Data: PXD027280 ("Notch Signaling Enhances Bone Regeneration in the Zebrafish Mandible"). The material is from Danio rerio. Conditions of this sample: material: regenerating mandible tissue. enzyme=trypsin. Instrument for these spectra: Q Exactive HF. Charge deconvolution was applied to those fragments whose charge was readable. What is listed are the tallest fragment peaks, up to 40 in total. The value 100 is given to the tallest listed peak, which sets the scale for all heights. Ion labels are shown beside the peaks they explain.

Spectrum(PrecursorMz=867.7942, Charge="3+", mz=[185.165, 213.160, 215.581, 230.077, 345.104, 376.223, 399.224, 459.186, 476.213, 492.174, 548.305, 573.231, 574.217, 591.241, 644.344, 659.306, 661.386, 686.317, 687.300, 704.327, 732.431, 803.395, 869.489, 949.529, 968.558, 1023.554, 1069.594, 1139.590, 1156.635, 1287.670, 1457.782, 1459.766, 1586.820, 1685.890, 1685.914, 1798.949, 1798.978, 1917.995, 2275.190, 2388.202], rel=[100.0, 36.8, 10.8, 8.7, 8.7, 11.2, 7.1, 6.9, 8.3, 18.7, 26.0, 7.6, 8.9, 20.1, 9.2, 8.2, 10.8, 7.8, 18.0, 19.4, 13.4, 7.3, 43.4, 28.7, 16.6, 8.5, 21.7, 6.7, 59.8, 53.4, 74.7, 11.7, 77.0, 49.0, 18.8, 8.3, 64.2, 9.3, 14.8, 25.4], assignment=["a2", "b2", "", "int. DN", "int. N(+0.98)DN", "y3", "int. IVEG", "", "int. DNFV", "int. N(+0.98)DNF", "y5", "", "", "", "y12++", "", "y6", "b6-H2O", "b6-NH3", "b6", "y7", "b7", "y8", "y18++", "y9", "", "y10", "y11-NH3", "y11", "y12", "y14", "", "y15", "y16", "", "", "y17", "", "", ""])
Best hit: VIN(+0.98)DNFVIVEGLMSTVHAITATQK (moderate) / VINDN(+0.98)FVIVEGLMSTVHAITATQK (very low)
Source protein: Glyceraldehyde-3-phosphate dehydrogenase (gapdh, Q5XJ10)
Precursor neutral mass: 2600.361 Da